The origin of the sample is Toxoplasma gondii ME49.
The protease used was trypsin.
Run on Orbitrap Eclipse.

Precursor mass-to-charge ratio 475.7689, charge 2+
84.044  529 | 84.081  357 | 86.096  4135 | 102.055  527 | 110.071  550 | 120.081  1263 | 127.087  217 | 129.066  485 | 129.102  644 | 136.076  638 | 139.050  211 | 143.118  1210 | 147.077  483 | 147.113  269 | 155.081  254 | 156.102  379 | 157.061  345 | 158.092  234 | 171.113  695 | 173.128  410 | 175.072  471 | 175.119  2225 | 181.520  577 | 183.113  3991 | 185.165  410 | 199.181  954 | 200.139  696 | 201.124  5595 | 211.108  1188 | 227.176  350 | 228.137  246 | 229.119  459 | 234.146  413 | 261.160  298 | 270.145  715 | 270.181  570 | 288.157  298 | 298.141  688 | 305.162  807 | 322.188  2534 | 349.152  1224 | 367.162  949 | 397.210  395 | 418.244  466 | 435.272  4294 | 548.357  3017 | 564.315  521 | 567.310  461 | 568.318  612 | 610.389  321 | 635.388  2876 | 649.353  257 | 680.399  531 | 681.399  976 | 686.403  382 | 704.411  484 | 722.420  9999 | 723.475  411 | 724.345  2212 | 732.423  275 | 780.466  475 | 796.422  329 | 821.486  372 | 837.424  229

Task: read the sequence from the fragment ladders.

Precursor (2+) at m/z 475.7689: neutral mass 949.523 Da.

We read the y series from the C-terminus, starting from water plus a proton (19.018):
y1 175.119: +156.101 = R
y2 322.188: +147.069 = F
y3 435.272: +113.084 = L/I
y4 548.357: +113.085 = L/I
y5 635.388: +87.031 = S
y6 722.420: +87.032 = S
y7 821.486: +99.066 = V
Going from the last y ion to the whole peptide (MH+): 129.04 = E

With a calculated mass of 949.523 Da, EVSSLLFR is the matched peptide. The mass differences alone cannot distinguish L from I.

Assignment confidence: 99%
Interpreted peaks: 84.044 immonium E-18 | 86.096 immonium L/I | 102.055 a1 | 120.081 immonium F | 147.077 int. SS-28 | 157.061 int. SS-18 | 158.092 y1-17 | 175.072 int. SS | 175.119 y1 | 199.181 int. LL-28 | 201.124 a2 | 211.108 b2-18 | 227.176 int. LL | 229.119 b2 | 261.160 int. LF | 288.157 a3 | 298.141 b3-18 | 305.162 y2-17 | 322.188 y2 | 418.244 y3-17 | 435.272 y3 | 548.357 y4 | 635.388 y5 | 704.411 y6-18 | 722.420 y6 | 821.486 y7